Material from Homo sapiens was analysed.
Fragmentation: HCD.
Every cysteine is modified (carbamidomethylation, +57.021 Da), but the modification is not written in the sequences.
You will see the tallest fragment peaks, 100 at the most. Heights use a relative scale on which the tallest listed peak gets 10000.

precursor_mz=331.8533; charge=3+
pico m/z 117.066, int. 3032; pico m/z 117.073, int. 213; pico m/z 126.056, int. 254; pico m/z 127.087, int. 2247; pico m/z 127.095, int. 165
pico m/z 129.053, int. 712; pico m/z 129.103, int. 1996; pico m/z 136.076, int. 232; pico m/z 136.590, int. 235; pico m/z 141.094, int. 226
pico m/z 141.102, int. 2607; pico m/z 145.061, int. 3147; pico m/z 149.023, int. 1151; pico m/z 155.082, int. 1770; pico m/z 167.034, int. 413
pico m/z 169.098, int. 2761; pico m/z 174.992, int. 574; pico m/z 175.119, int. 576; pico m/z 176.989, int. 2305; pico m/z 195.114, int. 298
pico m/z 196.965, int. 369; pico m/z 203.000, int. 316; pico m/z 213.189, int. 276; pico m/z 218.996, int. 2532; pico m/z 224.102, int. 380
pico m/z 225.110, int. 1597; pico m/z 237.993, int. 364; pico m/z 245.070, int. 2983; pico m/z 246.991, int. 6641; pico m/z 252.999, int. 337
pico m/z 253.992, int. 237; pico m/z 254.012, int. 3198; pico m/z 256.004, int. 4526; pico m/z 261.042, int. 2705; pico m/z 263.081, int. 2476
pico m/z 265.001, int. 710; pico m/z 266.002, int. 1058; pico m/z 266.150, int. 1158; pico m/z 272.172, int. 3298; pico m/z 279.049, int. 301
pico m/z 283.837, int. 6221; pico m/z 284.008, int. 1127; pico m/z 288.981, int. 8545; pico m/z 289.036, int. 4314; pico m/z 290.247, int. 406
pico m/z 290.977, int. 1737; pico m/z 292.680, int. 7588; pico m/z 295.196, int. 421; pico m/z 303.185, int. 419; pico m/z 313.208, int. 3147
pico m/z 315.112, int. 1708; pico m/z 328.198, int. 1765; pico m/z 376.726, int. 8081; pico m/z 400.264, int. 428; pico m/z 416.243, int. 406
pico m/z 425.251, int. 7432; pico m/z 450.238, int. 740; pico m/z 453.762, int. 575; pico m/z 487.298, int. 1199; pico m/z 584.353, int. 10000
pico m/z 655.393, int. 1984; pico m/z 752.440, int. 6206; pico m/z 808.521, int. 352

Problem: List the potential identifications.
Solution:
#1 SGPPAPSKPR - near certain, 99%

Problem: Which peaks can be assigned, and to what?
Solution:
- y5+, 584.353
- y7++, 376.726
- y5++, 292.680
- y8++, 425.251
- y8+++, 283.837
- y7+, 752.440
- y2+, 272.172
- b2+, 145.061
- a2+, 117.066
- internal PA, 169.098
- internal PA-CO, 141.102
- internal GP-CO, 127.087
- y6+, 655.393
- internal GP, 155.082
- y6++, 328.198
- y4+, 487.298
- internal PPA, 266.150
- internal PPAPS, 450.238
- y1+, 175.119
- y9++, 453.762
- y3+, 400.264
- y8-H2O++, 416.243
- b3-H2O+, 224.102
- internal PP, 195.114
- y2++, 136.590